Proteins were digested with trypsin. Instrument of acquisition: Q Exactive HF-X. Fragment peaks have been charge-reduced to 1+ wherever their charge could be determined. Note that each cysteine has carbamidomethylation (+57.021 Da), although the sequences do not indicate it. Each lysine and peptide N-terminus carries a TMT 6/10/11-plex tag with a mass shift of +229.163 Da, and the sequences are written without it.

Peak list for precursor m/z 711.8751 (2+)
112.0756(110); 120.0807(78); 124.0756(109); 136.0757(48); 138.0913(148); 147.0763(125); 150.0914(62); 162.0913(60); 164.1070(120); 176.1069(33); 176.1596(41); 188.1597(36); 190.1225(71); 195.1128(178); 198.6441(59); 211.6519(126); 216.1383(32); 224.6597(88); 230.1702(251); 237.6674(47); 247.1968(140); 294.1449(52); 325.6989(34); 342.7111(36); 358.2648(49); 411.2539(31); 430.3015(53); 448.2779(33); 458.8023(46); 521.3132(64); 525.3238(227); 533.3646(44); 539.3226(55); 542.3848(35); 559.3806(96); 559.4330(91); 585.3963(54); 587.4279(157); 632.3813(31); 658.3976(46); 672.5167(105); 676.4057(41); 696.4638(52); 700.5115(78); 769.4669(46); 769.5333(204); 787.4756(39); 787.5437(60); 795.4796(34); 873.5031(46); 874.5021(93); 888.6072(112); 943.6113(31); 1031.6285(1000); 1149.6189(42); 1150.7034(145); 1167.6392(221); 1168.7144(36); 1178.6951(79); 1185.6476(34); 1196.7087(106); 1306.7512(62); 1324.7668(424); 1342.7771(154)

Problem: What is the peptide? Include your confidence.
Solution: KLS(+79.97)FDFQ
Confidence: confident

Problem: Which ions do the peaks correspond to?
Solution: 120.0807 (Imm-F) | 147.0763 (y1) | 230.1702 (cleaved tag) | 294.1449 (y2) | 458.8023 (b4-H3PO4(2+)) | 559.4330 (a1) | 587.4279 (b1) | 672.5167 (a2) | 700.5115 (b2) | 769.5333 (b3-H3PO4) | 1031.6285 (b5-H3PO4) | 1178.6951 (b6-H3PO4)